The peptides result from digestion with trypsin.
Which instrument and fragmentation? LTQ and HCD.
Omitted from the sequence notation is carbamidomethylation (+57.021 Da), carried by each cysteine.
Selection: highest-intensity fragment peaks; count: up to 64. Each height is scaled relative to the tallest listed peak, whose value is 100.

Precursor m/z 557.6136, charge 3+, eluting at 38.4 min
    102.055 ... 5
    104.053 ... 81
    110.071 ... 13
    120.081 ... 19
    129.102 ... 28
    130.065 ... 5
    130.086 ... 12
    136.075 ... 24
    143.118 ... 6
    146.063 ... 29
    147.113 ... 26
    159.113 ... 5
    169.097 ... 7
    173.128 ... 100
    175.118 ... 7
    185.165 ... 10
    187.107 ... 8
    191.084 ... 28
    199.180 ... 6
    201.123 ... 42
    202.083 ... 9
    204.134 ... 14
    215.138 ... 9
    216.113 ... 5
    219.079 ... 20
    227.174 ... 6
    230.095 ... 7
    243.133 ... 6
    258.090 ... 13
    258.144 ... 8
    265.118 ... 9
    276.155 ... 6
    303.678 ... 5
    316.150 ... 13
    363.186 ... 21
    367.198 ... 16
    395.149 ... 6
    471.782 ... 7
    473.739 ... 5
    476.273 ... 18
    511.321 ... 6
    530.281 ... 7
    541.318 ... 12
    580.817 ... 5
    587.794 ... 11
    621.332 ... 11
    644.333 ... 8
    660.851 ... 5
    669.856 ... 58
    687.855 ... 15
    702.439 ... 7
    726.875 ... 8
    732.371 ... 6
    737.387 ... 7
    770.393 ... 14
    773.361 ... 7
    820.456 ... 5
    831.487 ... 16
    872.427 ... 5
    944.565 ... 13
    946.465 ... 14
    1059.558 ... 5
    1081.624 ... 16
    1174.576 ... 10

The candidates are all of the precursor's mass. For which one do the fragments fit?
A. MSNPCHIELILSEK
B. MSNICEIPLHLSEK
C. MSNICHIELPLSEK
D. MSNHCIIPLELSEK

A, i.e. MSNPCHIELILSEK.

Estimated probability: 0.99
Ion assignments: 173.128 LS-CO internal; 104.053 imm(M); 669.856 y11^2+; 201.123 LS internal; 191.084 a2; 129.102 y1-H2O; 147.113 y1; 363.186 y3; 219.079 b2; 476.273 y4; 1081.624 y9; 831.487 y7; 770.393 y13^2+; 110.071 imm(H); 944.565 y8; 258.090 PC internal; 130.086 y1-NH3; 541.318 y9^2+; 621.332 y10^2+; 202.083 SN internal; 215.138 IE-CO internal; 258.144 y2-H2O; 726.875 y12^2+; 230.095 PC-CO internal; 702.439 y6; 227.174 LI internal; 395.149 PCH internal; 243.133 IE internal; 199.180 LI-CO internal; 276.155 y2; 102.055 imm(E); 660.851 y11-H2O^2+